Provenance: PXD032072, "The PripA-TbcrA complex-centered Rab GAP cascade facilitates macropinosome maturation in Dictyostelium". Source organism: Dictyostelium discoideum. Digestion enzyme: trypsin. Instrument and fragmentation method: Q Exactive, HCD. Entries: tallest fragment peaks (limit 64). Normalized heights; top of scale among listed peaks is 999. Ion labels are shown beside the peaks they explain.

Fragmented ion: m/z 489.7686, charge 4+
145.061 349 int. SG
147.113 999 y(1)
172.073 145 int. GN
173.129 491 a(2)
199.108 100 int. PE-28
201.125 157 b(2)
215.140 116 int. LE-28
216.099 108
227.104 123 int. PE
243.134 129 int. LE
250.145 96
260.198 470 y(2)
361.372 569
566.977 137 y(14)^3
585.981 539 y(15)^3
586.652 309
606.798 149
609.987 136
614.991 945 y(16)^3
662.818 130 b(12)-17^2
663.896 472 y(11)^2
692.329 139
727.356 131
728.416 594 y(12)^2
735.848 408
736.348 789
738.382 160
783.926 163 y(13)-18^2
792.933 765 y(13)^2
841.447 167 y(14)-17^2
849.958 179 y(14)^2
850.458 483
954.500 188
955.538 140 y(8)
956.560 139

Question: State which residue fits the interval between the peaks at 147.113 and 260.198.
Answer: The residue matching the gap of 113.085 is leucine or isoleucine (L/I), residue mass 113.084.

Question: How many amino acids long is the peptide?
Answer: 17 amino acid residues.

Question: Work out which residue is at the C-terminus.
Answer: K, lysine.

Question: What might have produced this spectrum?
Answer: LSGNEESKRPENLEILK
Probability: 98%